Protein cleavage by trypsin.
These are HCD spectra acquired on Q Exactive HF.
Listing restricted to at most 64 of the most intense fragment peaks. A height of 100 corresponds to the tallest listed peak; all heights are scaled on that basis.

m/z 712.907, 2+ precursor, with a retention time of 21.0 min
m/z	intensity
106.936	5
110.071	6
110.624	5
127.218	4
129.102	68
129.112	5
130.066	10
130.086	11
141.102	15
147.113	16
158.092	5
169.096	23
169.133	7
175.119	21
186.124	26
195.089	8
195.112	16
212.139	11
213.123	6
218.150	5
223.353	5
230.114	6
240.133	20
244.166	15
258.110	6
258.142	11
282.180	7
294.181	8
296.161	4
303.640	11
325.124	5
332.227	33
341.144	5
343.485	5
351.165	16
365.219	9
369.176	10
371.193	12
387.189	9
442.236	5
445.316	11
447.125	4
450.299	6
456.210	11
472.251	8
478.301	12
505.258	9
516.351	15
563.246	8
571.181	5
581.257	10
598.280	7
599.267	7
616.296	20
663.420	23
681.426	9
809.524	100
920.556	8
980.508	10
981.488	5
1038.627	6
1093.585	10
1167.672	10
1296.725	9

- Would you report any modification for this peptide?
  Yes, carbamidomethylation on K11.

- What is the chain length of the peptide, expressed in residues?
  Its length is 12 residues.

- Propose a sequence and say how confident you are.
  KEETQPPVALK(cam)K
Assignment confidence: strong

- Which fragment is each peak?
  y1-H2O (129.10) | y1-NH3 (130.09) | y1 (147.11) | internal-PP (195.11) | internal-TQ (230.11) | b2-H2O (240.13) | b2 (258.14) | internal-PPV (294.18) | y2 (332.23) | internal-PPVA (365.22) | b3-H2O (369.18) | b3 (387.19) | y3 (445.32) | internal-ETQP (456.21) | internal-PPVAL (478.30) | y4 (516.35) | b5-H2O (598.28) | b5-NH3 (599.27) | b5 (616.30) | internal-PPVALK(cam) (663.42) | y7 (809.52) | y8-NH3 (920.56) | b9 (980.51) | y9 (1038.63) | b10 (1093.59) | y10 (1167.67) | y11 (1296.73)

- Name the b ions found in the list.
  b2, b3, b5, b9 and b10.

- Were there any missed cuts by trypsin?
  1 (after K1).

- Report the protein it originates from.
  SERPINE1 mRNA-binding protein 1 (SERBP1, Q8NC51, Homo sapiens), residues 92 to 103.

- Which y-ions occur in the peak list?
  y1, y2, y3, y4, y7, y9, y10 and y11.